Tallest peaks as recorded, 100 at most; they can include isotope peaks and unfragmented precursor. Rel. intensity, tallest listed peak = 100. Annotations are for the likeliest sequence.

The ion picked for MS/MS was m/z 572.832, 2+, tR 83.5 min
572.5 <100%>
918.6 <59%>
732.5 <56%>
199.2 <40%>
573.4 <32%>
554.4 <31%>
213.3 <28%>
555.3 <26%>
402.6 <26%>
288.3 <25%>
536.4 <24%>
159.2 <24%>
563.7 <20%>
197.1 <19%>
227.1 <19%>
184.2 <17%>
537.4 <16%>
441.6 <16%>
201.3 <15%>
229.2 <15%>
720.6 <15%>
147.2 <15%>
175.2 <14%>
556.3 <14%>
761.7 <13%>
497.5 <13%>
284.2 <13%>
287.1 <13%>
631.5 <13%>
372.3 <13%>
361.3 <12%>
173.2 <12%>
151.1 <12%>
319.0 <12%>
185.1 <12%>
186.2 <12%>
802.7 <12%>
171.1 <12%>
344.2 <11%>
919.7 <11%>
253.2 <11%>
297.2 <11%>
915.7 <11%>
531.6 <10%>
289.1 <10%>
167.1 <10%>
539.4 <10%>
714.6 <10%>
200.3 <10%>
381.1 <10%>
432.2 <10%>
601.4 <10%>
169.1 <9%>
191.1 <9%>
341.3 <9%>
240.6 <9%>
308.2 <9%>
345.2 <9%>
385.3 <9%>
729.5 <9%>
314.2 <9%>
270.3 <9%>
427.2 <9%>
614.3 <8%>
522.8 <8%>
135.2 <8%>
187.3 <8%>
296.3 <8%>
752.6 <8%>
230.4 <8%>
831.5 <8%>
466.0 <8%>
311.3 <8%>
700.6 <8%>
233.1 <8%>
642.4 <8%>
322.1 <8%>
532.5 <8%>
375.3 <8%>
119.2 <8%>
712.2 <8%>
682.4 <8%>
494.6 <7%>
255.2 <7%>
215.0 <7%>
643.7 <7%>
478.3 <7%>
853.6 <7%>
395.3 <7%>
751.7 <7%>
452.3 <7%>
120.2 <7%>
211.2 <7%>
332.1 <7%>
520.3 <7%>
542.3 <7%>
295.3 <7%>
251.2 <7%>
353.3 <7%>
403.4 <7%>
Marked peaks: y1 +R at 175.2; y2 +L at 288.3; y5 +LDD at 631.5; y6 +T at 732.5; y7 +V at 831.5; y8 +S at 918.6; b2 +LL at 227.1; b3 +S at 314.2; b3-H2O at 296.3; b4-H2O at 395.3; a2 at 199.2; a4 or y3-H2O at 385.3; precursor-H2O^2 at 563.7; y8 isotope at 919.7
ID: LLSVTLDDLR
Probability: 99%
Molecular formula: C50H89N13O17
Calculated mass: 1143.6499 Da
Protein: Metalloprotease, putative (DR_0617, Q9RWP9)
Position in protein: 949-958
Protein's organism: Deinococcus radiodurans
Residues whose order the peaks leave open: L6-D8

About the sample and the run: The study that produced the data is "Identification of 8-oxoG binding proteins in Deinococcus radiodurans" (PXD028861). Source organism: Deinococcus radiodurans R1 = ATCC 13939 = DSM 20539. Conditions of this sample: strain: R1 (ATCC 13939); material: whole-cell lysate; genotype: wild type; treatment: 8-oxoG-modified RNA bait; medium: TGY; time: harvested at OD600 0.8; extract: RNA affinity pull-down eluate. Proteins were subjected to digestion with trypsin. Ion dissociation was performed by HCD. Fragments were measured at unit resolution, so match them within 0.5 m/z.